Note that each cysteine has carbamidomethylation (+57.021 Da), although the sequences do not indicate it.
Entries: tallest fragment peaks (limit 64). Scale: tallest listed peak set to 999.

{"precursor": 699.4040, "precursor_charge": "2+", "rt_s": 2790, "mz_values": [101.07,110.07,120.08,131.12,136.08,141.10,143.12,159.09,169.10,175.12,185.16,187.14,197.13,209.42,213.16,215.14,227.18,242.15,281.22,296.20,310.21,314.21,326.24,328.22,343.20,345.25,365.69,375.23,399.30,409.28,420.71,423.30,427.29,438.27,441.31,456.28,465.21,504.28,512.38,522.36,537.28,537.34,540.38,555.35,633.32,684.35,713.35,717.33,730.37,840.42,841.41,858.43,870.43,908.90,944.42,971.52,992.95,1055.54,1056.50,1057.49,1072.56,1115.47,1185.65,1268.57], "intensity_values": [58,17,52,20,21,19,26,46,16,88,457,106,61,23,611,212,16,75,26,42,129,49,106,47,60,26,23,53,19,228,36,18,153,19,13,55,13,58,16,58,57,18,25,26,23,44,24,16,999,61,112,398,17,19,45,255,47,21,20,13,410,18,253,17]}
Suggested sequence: LVITLQPEESIR
Match probability: 99%
Molecular formula: C62H108N16O20 | Precursor mass error: +0.6 ppm | Matched intensity: 88% | Backbone bonds with an ion: 9 of 11 | Species: Cupriavidus necator | Precursor neutral mass: 1396.793 Da | Order taken from the database: L1-V2, S10-I11
Peaks accounted for: imm. Q = 101.07 | y1 = 175.12 | a2 = 185.16 | int IT-CO = 187.14 | int IT-H2O = 197.13 | b2 = 213.16 | int IT = 215.14 | int LQ = 242.15 | int VIT-H2O = 296.20 | int ITL-H2O = 310.21 | int VIT = 314.21 | b3 = 326.24 | int ITL = 328.22 | int TLQ = 343.20 | y6++ = 365.69 | y3 = 375.23 | a4 = 399.30 | b4-H2O = 409.28 | y7-H2O++ = 420.71 | b4 = 427.29 | int ITLQ = 456.28 | y4 = 504.28 | a5 = 512.38 | b5-H2O = 522.36 | b5 = 540.38 | y5 = 633.32 | y6-NH3 = 713.35 | y6 = 730.37 | y7-H2O = 840.42 | y7-NH3 = 841.41 | y7 = 858.43 | y8 = 971.52 | y9-NH3 = 1055.54 | y9 = 1072.56 | y10 = 1185.65

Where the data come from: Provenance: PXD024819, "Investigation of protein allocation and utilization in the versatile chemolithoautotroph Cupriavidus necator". The sample is from Cupriavidus necator H16. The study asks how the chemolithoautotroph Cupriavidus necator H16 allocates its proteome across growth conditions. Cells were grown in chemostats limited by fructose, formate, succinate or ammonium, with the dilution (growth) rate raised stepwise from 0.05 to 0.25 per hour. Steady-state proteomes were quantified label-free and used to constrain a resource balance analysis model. Recorded for this sample: strain: H16 (DSM 428); genome: GCA_000009285.2; material: whole cells; setting: chemostat steady state; medium: minimal medium, ammonium limitation (fructose carbon source); dilution rate: 0.20 per hour. The peptides come from proteins digested with trypsin. Fragmentation was carried out by HCD, with Q Exactive HF as the instrument.